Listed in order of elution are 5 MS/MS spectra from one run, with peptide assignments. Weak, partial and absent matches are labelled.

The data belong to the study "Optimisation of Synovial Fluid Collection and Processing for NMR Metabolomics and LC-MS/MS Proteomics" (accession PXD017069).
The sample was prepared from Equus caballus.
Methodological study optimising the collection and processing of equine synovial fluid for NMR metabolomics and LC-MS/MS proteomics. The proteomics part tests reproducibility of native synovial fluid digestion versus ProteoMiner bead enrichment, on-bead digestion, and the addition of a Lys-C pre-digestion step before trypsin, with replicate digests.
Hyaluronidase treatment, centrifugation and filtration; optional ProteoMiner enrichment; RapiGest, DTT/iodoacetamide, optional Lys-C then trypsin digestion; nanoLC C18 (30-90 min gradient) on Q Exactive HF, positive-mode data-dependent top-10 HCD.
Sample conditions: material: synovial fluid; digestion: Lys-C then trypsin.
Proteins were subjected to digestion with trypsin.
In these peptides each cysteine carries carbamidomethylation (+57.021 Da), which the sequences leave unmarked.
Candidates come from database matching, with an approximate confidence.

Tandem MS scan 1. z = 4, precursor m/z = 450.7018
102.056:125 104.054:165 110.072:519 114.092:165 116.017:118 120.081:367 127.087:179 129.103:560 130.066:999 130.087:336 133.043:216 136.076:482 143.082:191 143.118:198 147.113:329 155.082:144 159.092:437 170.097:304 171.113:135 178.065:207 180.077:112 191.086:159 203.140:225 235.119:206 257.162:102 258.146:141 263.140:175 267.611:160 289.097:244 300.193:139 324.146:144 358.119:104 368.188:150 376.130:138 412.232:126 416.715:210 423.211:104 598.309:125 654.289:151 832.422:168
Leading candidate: CQSWSSMTPHWHQK
Match confidence: 0.99
Mods: only the fixed ones
Elemental formula: C78H110N24O22S2
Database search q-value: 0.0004
Source protein: Plasminogen (PLG, A0A9L0SQ87)
Residues: 465-478
Observed mass: 1798.778 Da
Residues the ladder does not order: C1-Q2, W4-T8, H12-Q13
Peak identities: 147.113 (y_1) | 412.232 (y_3) | 598.309 (y_4) | 368.188 (y_5²⁺) | 832.422 (y_6) | 416.715 (y_6²⁺) | 289.097 (b_2) | 376.130 (b_3) | 129.103 (y_1-H2O) | 130.087 (y_1-NH3) | 257.162 (y_2-H2O) | 258.146 (y_2-NH3) | 358.119 (b_3-H2O) | 133.043 (a_1) | 104.054 (immonium M) | 110.072 (immonium H) | 159.092 (immonium W)

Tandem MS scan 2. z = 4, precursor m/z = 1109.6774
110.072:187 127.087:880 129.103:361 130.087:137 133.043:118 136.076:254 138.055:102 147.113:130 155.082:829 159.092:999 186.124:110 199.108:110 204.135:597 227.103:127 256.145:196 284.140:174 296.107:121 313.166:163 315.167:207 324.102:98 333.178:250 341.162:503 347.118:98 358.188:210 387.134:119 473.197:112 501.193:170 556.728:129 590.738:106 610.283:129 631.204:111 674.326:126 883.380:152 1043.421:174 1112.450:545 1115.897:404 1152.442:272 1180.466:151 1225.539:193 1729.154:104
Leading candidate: GPWCYTTDPGTRFDYCDIPECEDECMHCSGENYEGK
Match confidence: 0.90
Mods: only the fixed ones
Elemental formula: C184H259N49O68S6
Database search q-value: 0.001
Source protein: Plasminogen (PLG, A0A9L0SQ87)
Residues: 228-263
Observed mass: 4434.680 Da
Residues the ladder does not order: G1-P2, Y5-D8, P9-I18, P19-M26, S29-E31, N32-Y33
Peak identities: 147.113 (y_1) | 204.135 (y_2) | 333.178 (y_3) | 610.283 (y_5) | 883.380 (y_8) | 1043.421 (y_9) | 1180.466 (y_10) | 590.738 (y_10²⁺) | 1115.897 (y_18²⁺) | 1152.442 (y_28³⁺) | 155.082 (b_2) | 341.162 (b_3) | 501.193 (b_4) | 129.103 (y_1-H2O) | 130.087 (y_1-NH3) | 186.124 (y_2-H2O) | 315.167 (y_3-H2O) | 127.087 (a_2) | 313.166 (a_3) | 473.197 (a_4) | 199.108 (int(PE-CO)) | 227.103 (int(PE)) | 256.145 (int(PW-CO)) | 284.140 (int(PW)) | 296.107 (int(CY-CO)) | 324.102 (int(CY)) | 347.118 (int(WC)) | 387.134 (int(PEC)) | 631.204 (int(PECED)) | 674.326 (int(PGTRFD)) | 110.072 (immonium H) | 133.043 (immonium C(cam)) | 136.076 (immonium Y) | 159.092 (immonium W)

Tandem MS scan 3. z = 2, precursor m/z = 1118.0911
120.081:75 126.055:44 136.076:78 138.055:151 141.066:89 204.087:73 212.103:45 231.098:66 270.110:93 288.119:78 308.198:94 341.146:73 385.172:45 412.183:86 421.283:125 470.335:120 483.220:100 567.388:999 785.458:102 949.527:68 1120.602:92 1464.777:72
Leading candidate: GTEAAAGTLTEITAYSMPPIIK
Match confidence: 0.60
Other possibilities: none of these (0.40)
Observed mass: 2234.168 Da
Peak identities: 470.335 (y_4) | 567.388 (y_5) | 785.458 (y_7) | 1120.602 (y_10) | 288.119 (b_3) | 141.066 (b_2-H2O) | 270.110 (b_3-H2O) | 341.146 (b_4-H2O) | 412.183 (b_5-H2O) | 483.220 (b_6-H2O) | 231.098 (int(TE)) | 308.198 (int(PPI)) | 421.283 (int(PPII)) | 136.076 (immonium Y)

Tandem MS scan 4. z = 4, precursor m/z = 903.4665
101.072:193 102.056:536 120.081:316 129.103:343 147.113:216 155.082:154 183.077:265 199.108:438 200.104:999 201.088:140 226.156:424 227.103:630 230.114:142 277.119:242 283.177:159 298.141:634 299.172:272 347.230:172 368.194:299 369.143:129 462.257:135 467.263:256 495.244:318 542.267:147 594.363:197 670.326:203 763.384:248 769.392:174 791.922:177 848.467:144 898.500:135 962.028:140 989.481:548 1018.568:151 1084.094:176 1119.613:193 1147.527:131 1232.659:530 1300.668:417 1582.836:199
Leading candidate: AQVSVFEEGAEPEAMLQVLGPKPTLPEATEDTVK
Match confidence: 0.90
Mods: none
Elemental formula: C159H256N38O55S
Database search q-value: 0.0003
Source protein: Gelsolin (GSN, Q28372)
Residues: 205-238
Observed mass: 3609.837 Da
Residues the ladder does not order: A1-Q2, S4-E11, P12-E13, Q17-V18, G20-K22, P23-L25, P26-E27, A28-E30, T32-V33
Peak identities: 147.113 (y_1) | 347.230 (y_3) | 462.257 (y_4) | 763.384 (y_7) | 989.481 (y_9) | 495.244 (y_9²⁺) | 1300.668 (y_12) | 1582.836 (y_15) | 791.922 (y_15²⁺) | 848.467 (y_16²⁺) | 962.028 (y_18²⁺) | 1018.568 (y_19²⁺) | 1084.094 (y_20²⁺) | 1119.613 (y_21²⁺) | 1232.659 (y_23²⁺) | 200.104 (b_2) | 299.172 (b_3) | 1147.527 (b_11) | 129.103 (y_1-H2O) | 183.077 (b_2-NH3) | 368.194 (b_4-H2O) | 467.263 (b_5-H2O) | 155.082 (int(GP)) | 199.108 (int(PT)) | 201.088 (int(AE)) | 226.156 (int(PK)) | 227.103 (int(EP)) | 277.119 (int(FE)) | 283.177 (int(GPK)) | 298.141 (int(AEP)) | 542.267 (int(PEAML)) | 670.326 (int(PEAMLQ)) | 101.072 (immonium Q) | 102.056 (immonium E) | 120.081 (immonium F)

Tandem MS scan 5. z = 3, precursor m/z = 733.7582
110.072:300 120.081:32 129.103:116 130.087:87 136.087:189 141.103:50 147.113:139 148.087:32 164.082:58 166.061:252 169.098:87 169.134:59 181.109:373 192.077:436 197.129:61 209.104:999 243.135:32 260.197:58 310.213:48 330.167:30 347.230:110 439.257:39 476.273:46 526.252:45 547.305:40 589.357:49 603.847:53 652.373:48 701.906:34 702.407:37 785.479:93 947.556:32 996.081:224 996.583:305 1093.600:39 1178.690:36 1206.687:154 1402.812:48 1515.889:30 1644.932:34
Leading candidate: AHPALEDLRQGLLPVLESLK
Match confidence: 0.90
Mods: none
Elemental formula: C99H167N27O29
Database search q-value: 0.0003
Source protein: Apolipoprotein A-I (APOA1, A0A9L0RR06)
Residues: 215-234
Observed mass: 2198.253 Da
Residues the ladder does not order: A1-H2, A4-L13, P14-V15
Peak identities: 147.113 (y_1) | 260.197 (y_2) | 347.230 (y_3) | 476.273 (y_4) | 589.357 (y_5) | 785.479 (y_7) | 947.556 (y_17²⁺) | 996.081 (y_18²⁺) | 209.104 (b_2) | 129.103 (y_1-H2O) | 130.087 (y_1-NH3) | 181.109 (a_2) | 141.103 (int(PA-CO)) | 169.098 (int(PA)) | 169.134 (int(PV-CO)) | 197.129 (int(PV)) | 243.135 (int(LE)) | 310.213 (int(LPV)) | 330.167 (int(LES)) | 439.257 (int(PVLE)) | 526.252 (int(PALED)) | 110.072 (immonium H) | 996.583 (y_18²⁺ M+1)